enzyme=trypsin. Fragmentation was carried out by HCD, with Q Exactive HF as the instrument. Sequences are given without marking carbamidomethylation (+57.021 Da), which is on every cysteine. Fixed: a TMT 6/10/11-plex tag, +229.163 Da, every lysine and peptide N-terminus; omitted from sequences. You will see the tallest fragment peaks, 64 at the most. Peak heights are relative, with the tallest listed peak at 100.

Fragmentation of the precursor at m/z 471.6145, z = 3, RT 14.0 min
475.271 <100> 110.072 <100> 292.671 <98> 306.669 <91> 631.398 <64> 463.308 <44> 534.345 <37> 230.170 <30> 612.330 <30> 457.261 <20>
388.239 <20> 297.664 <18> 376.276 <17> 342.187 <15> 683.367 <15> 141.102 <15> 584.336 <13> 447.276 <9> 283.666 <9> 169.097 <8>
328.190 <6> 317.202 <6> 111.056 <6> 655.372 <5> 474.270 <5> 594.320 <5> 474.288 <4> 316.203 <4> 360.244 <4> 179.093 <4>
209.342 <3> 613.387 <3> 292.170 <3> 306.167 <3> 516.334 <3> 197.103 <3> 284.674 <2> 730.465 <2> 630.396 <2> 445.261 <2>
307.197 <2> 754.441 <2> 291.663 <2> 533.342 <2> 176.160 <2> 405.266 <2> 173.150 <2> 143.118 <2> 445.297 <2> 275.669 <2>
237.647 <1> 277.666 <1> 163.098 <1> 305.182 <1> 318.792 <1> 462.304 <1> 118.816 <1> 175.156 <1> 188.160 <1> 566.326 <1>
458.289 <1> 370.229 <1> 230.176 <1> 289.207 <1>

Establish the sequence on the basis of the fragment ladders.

From precursor m/z 471.6145 and charge 3+, the neutral mass comes to 1411.822 Da.

y series from the C-terminal end, starting value H2O + H+ (19.018):
y1 376.276: +357.258 = K(+229.16)
y2 463.308: +87.032 = S
y3 534.345: +71.037 = A
y4 631.398: +97.053 = P
y5 730.465: +99.067 = V
End of the y ladder to MH+: 682.36 = unidentified residues

From a start of one proton (1.007), the b ions read from the N-terminal end:
b1 317.202: +316.195 = S with the terminal +229.16
b2 388.239: +71.037 = A
b3 475.271: +87.032 = S
b4 612.330: +137.059 = H
b5 683.367: +71.037 = A

The peptide assignment is SASHAVPASK, for which the calculated mass is 1411.819 Da.

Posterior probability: 99%
Fragment annotation:
- 376.276: y1+ +K
- 463.308: y2+ +S
- 534.345: y3+ +A
- 631.398: y4+ +P
- 316.203: y4++
- 730.465: y5+ +V
- 317.202: b1+ +S
- 388.239: b2+ +A
- 475.271: b3+ +S
- 612.330: b4+ +H
- 306.669: b4++
- 683.367: b5+ +A
- 342.187: b5++
- 445.297: y2-H2O+
- 516.334: y3-H2O+
- 613.387: y4-H2O+
- 307.197: y4-H2O++
- 370.229: b2-H2O+
- 457.261: b3-H2O+
- 594.320: b4-H2O+
- 297.664: b4-H2O++
- 289.207: a1+
- 360.244: a2+
- 447.276: a3+
- 584.336: a4+
- 655.372: a5+
- 141.102: int. PA-CO
- 169.097: int. PA
- 110.072: imm H
- 230.170: tag ion